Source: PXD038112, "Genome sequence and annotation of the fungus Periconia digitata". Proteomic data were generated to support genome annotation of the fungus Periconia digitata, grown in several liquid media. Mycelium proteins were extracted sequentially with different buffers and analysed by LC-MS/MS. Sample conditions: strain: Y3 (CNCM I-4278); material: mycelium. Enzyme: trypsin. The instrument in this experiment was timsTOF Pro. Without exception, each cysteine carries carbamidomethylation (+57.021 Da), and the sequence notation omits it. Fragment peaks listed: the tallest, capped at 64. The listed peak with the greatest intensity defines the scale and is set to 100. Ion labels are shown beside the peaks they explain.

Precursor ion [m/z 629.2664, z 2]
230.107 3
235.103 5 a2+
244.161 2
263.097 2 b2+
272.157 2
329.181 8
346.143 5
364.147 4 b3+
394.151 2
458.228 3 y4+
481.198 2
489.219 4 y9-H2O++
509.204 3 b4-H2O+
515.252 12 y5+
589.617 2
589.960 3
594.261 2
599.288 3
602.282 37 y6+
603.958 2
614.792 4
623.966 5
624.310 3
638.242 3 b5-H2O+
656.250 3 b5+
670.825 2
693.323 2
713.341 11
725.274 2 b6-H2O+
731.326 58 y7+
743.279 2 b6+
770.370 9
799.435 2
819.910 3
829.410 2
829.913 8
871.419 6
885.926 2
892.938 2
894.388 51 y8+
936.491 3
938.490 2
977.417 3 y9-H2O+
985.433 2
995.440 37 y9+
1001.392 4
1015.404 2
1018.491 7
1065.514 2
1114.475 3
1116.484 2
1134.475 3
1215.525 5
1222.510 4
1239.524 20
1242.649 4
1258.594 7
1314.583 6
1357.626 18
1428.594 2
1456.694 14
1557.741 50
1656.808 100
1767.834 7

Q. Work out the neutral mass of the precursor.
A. 1256.518 Da, calculated as (m/z − 1.00728) × 2.

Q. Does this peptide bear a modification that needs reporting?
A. No, nothing to report.

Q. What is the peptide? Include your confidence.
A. DFTYESGEGPR 99%

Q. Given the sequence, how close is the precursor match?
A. From the calculated m/z, 629.2727, an error of -10.1 ppm follows.

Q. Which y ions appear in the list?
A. y4, y5, y6, y7, y8 and y9.

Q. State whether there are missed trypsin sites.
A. Missed cleavages: none.